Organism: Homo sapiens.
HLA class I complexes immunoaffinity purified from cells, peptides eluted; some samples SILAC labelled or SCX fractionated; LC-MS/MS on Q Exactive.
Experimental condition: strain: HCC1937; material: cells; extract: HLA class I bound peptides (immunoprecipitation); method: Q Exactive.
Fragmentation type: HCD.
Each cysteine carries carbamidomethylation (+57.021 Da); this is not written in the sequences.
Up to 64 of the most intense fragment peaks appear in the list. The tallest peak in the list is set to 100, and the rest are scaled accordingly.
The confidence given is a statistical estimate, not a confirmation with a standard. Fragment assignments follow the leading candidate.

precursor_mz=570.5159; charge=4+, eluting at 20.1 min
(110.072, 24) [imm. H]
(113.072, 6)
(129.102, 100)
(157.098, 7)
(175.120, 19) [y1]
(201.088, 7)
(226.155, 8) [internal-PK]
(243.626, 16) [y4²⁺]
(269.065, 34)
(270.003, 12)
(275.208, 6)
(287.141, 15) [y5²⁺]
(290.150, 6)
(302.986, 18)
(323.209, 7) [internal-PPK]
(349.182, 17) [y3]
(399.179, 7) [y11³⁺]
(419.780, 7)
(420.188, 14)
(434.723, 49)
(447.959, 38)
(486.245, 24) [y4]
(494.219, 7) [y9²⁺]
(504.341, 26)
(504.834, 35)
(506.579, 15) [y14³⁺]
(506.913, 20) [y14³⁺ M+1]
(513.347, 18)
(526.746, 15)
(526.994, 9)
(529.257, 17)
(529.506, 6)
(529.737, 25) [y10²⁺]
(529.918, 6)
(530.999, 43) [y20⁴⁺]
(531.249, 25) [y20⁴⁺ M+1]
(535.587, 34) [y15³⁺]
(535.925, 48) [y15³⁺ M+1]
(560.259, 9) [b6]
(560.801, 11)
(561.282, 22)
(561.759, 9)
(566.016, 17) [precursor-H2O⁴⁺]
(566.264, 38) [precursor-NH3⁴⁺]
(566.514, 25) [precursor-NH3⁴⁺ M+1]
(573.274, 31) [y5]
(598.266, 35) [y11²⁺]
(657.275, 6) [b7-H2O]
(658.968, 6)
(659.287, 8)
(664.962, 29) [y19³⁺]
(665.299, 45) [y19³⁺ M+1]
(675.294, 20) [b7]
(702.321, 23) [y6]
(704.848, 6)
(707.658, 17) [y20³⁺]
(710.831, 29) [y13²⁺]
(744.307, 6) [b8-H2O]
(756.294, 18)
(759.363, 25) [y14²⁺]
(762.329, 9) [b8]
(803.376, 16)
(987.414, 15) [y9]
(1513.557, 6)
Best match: GTKGSEDSPPKHAGNNESHSSR (very high)
Modifications: none
Matched intensity: 58%
Source protein: Phosphatidylserine synthase 1 (PTDSS1, P48651)
Position in protein: 435-456
Residues whose order the peaks leave open: G1-T2, G4-E6, P10-K11, G14-N16